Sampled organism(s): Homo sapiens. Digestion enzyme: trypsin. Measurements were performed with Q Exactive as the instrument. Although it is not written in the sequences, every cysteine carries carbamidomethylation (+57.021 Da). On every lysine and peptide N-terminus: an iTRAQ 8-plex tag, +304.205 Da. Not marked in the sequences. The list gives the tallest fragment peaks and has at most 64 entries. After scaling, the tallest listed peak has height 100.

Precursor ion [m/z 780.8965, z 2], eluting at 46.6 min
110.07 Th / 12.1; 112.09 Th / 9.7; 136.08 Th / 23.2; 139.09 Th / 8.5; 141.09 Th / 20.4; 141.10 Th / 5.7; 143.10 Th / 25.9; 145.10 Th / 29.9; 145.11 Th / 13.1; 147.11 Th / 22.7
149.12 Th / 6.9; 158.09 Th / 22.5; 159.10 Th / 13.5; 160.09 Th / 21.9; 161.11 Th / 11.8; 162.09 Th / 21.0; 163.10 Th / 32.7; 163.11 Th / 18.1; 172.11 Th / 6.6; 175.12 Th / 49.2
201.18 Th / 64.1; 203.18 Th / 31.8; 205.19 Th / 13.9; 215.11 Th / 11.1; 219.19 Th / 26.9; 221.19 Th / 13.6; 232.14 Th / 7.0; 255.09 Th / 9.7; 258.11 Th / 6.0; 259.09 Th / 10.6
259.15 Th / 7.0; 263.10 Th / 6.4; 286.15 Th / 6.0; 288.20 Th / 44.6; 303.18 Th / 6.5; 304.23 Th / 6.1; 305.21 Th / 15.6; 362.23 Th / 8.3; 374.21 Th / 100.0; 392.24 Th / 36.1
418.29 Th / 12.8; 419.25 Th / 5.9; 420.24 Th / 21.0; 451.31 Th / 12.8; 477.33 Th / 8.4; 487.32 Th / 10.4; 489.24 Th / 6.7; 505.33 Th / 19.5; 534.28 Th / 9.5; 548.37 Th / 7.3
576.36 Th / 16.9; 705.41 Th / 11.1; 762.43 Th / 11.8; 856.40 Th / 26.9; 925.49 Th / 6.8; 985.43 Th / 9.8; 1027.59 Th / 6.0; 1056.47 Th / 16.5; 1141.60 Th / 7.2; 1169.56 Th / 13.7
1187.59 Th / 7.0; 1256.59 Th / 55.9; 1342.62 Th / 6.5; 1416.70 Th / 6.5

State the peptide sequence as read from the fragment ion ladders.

For the precursor at m/z 780.8965 in charge state 2+, the neutral mass is 1559.778 Da.

From a start of water plus a proton (19.018), the y ions read from the C-terminal end:
y1 175.12: +156.10 = R
y2 232.14: +57.02 = G
y3 303.18: +71.04 = A
y4 374.21: +71.03 = A
y5 489.24: +115.03 = D
y ion 856.40: +367.16 = residues not identified by this step
y ion 985.43: +129.03 = E
y ion 1056.47: +71.04 = A
y ion 1169.56: +113.09 = L/I
Step from the last y ion to MH+: 391.23 = S with the terminal +304.21

Series: b; read from: N-terminus; start: a proton (1.007):
b1 392.24: +391.23 = S with the terminal +304.21
b2 505.33: +113.09 = L/I
b3 576.36: +71.03 = A
b4 705.41: +129.05 = E
b5 762.43: +57.02 = G
b6 925.49: +163.06 = Y
b8 1187.59: +262.10 = a gap (could be D + F, or M + M, in either order)

Between the cleavages of b 925.49 and y 489.24, by the precursor mass: 147.06 = F

The assignment is SLAEGYFDAAGR, and calculation gives its mass as 1559.789 Da. The masses do not tell L from I, so that choice is not read from the ladders.

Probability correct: 99%
Fragment ions: imm. R-NH3 (112.09), imm. Y (136.08), y1-NH3 (158.09), y1 (175.12), y2-NH3 (215.11), y2 (232.14), internal AEG (258.11), y3-NH3 (286.15), y3 (303.18), y4 (374.21), b1 (392.24), a2 (477.33), b2-H2O (487.32), y5 (489.24), b2 (505.33), a3 (548.37), b3 (576.36), b4 (705.41), b5 (762.43), y8 (856.40), b6 (925.49), y9 (985.43), y10 (1056.47), y11 (1169.56), b8 (1187.59)